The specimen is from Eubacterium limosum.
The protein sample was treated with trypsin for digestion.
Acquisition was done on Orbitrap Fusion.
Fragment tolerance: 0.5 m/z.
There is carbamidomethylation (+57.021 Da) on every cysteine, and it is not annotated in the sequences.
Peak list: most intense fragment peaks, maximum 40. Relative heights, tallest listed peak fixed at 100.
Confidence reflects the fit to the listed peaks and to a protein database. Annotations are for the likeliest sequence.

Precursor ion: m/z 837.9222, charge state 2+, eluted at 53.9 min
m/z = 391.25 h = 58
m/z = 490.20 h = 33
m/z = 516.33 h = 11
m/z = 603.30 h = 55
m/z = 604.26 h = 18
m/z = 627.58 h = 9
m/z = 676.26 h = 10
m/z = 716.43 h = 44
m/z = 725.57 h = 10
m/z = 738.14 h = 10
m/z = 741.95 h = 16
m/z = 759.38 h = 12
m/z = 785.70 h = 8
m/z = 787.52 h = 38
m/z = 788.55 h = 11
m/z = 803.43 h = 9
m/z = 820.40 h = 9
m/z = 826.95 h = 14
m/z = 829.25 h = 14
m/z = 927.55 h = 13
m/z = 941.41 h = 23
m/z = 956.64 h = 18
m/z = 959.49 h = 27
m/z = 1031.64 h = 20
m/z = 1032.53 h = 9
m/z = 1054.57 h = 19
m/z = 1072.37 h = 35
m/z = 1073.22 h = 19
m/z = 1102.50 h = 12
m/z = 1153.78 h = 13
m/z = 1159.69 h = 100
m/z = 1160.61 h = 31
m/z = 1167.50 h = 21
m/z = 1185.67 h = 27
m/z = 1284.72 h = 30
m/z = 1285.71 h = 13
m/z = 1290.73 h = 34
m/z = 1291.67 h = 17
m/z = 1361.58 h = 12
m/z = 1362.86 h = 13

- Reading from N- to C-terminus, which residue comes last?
  R = arginine.

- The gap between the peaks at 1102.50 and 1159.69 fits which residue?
  Observed difference: 57.19. Matching residue: glycine (G). Residue mass: 57.02.

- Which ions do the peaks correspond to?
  [(391.25, "y3 +TDR"), (490.20, "y4 +V"), (603.30, "y5 +L"), (716.43, "y6 +I"), (787.52, "y7 +A"), (1031.64, "y9 +DE"), (1102.50, "y10 +A"), (1159.69, "y11 +G"), (1290.73, "y12 +M"), (738.14, "y14²⁺ +LA"), (516.33, "b5"), (759.38, "b8 +GAD"), (959.49, "b10 +EA"), (1185.67, "b12 +IL"), (1284.72, "b13 +V"), (941.41, "b10-H2O"), (1054.57, "b11-H2O"), (829.25, "precursor-H2O²⁺"), (604.26, "y5 13C"), (788.55, "y7 13C"), (1032.53, "y9 13C"), (1160.61, "y11 13C"), (1285.71, "b13 13C"), (1291.67, "y12 13C")]

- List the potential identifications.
    EALAMGADEAILVTDR 99%

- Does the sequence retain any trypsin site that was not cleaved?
  No site was missed.